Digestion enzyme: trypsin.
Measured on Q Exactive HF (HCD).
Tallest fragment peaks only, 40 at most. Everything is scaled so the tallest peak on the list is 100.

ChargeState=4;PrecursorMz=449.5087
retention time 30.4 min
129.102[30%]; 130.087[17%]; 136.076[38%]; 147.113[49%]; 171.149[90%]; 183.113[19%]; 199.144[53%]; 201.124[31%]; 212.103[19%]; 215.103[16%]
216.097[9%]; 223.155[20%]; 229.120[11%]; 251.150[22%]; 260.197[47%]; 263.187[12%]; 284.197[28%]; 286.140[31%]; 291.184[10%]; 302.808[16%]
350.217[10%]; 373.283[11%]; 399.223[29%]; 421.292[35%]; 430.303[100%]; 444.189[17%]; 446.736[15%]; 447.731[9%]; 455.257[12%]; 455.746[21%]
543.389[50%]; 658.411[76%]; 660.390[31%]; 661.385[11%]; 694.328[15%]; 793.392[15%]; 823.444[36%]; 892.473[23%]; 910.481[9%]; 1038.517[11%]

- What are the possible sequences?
  VVLHPNYSQVDIGLIK
Chance of being right: 0.99

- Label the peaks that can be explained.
  129.102: y1-H2O, 130.087: y1-NH3, 136.076: Y immonium, 147.113: y1, 171.149: a2, 199.144: b2, 201.124: int DI-CO, 212.103: int PN, 215.103: int VD, 216.097: int SQ, 223.155: int LH-CO, 229.120: int DI, 251.150: int LH, 260.197: y2, 284.197: int IGL, 286.140: int DIG, 350.217: int VLH, 373.283: y3, 399.223: int DIGL, 430.303: y4, 446.736: b8-H2O^2+, 455.746: b8^2+, 543.389: y5, 658.411: y6, 660.390: b6, 823.444: b7, 892.473: b8-H2O, 910.481: b8, 1038.517: b9

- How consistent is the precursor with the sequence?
  +1.0 ppm, based on a calculated m/z of 449.5083.

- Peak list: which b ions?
  b2, b6, b7, b8 and b9.